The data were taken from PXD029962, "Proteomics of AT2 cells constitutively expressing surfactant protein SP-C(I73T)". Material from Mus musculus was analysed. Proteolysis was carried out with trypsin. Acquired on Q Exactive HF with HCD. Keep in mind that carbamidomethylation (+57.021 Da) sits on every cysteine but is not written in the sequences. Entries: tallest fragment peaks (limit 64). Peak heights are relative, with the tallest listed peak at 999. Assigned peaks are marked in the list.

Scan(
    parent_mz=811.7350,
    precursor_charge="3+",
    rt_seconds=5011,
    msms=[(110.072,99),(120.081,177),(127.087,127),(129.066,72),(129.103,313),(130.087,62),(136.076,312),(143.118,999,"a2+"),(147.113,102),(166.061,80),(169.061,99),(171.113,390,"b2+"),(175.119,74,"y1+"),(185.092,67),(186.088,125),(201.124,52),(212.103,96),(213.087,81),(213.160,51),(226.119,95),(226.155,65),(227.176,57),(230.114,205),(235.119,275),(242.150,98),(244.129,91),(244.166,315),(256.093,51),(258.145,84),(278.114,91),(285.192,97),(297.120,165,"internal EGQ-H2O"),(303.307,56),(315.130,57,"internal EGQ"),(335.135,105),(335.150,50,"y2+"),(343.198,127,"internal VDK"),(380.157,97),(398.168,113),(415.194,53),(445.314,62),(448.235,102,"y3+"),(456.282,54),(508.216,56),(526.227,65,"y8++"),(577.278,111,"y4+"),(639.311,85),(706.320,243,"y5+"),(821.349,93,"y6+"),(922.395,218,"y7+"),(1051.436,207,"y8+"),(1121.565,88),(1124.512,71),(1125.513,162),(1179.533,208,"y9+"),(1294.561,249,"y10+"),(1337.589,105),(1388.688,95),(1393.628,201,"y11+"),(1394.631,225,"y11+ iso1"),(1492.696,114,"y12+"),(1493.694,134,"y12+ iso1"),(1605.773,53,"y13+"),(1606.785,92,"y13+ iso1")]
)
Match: AVEGQTQ[+0.9840]LLVVDKETDEELCR
Probability: 40%
Not ruled out: AVEGQ[+0.9840]TQLLVVDKETDEELCR 40%; AVEGQTQLLVVDKETDEELCR via the M+1 peak 10%
Protein match: Na(+)/H(+) exchange regulatory cofactor NHE-RF2 (Nherf2, Q9JHL1)
Protein positions: 78-98
Organism: Mus musculus